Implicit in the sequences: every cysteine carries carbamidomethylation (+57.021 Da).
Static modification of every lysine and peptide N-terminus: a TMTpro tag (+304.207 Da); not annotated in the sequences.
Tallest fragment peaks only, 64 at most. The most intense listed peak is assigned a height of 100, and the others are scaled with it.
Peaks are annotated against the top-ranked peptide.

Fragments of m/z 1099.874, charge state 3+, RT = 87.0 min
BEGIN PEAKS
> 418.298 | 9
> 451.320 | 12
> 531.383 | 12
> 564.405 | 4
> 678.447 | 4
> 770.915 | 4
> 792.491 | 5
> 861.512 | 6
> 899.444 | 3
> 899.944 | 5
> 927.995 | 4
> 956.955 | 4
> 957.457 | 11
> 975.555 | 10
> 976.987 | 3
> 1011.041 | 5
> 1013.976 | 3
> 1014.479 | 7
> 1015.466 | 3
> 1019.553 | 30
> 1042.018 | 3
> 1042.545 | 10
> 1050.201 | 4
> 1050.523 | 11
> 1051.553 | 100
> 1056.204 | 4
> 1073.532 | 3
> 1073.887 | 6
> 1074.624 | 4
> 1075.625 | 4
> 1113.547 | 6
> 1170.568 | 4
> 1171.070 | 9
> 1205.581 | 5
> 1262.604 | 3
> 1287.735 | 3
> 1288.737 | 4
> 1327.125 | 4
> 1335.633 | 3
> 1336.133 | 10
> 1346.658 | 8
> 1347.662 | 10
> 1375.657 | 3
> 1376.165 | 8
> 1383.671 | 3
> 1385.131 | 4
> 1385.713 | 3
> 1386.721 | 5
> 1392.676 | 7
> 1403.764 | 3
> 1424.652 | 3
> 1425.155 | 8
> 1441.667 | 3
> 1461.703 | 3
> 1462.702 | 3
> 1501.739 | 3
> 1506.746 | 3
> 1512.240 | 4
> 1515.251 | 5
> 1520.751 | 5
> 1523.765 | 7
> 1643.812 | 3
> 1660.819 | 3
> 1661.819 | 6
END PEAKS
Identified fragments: 451.320 = y1; 564.405 = y2; 678.447 = y3; 792.491 = y4; 1073.532 = y6; 1385.713 = y9; 418.298 = b1; 531.383 = b2; 1346.658 = b9; 1660.819 = b12; 899.444 = b13++; 956.955 = b14++; 1013.976 = b15++; 861.512 = y5-H3PO4; 975.555 = y6-H3PO4; 1074.624 = y7-H3PO4; 1287.735 = y9-H3PO4; 1171.070 = y18-H3PO4++; 899.944 = b13++ 13C; 1014.479 = b15++ 13C; 1075.625 = y7-H3PO4 13C; 1288.737 = y9-H3PO4 13C; 1347.662 = b9 13C; 1386.721 = y9 13C; 1661.819 = b12 13C
Leading candidate: ILPACEENDNSIHDNVVNS[Phospho]NNIK, very high
Modifications: phosphorylation on S19
Calculated monoisotopic mass: 3296.5994 Da
Explained intensity: 32%
Cleavages seen: 12 of 22
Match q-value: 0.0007

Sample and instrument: This one is from Plasmodium falciparum 3D7. Experimental condition: strain: 3D7; material: schizonts; treatment: compound 2 for 2 h then washout for 15 min; extract: phosphopeptides (SMOAC TiO2 and Fe-NTA), high pH reversed-phase fraction; tmt mix: PKG-GFP control, pkg T695A and pkg T695E lines (rapamycin treated), 3 biological x 2 technical replicates; fraction: 4. Digestion was done with trypsin. Instrument used: Orbitrap Eclipse. Fragmentation used: CID.